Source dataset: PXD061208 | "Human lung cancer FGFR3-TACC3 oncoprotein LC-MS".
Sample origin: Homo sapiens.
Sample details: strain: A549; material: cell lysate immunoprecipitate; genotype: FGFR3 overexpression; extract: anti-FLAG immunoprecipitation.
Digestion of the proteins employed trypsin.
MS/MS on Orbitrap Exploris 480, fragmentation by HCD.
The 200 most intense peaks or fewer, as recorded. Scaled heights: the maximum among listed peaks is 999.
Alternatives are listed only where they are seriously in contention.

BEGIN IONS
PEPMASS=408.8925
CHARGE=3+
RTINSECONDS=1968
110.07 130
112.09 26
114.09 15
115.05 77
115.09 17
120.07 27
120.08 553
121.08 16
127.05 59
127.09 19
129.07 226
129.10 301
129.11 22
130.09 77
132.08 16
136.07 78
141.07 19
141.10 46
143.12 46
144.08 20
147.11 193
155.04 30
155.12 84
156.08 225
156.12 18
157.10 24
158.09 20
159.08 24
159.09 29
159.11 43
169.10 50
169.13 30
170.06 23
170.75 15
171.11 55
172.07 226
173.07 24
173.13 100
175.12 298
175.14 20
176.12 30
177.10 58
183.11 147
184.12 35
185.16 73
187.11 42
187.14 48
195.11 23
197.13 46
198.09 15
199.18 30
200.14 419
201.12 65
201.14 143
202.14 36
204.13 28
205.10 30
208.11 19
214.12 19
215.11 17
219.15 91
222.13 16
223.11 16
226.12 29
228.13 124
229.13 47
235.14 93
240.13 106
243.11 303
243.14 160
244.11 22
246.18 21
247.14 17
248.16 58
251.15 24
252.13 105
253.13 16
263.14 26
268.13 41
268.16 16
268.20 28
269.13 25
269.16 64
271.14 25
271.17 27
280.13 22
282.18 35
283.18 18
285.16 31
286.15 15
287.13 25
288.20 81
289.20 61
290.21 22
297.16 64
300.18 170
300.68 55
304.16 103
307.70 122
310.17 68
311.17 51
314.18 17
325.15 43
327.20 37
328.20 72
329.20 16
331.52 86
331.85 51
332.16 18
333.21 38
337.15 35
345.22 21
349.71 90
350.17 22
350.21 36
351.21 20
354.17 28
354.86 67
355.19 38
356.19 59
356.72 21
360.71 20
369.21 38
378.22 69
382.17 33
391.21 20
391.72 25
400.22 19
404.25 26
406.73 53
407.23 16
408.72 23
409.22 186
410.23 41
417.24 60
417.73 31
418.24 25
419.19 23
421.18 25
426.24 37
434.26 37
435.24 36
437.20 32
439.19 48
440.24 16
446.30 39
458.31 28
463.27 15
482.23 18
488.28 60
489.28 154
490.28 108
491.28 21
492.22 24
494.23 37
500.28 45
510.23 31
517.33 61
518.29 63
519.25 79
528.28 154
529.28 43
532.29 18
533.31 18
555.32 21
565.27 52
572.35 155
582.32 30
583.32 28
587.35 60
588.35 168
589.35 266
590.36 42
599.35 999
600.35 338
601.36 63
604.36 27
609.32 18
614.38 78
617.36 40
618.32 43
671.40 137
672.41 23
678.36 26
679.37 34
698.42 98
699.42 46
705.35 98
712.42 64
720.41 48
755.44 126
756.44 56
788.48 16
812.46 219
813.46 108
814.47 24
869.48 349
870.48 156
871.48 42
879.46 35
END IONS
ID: unidentified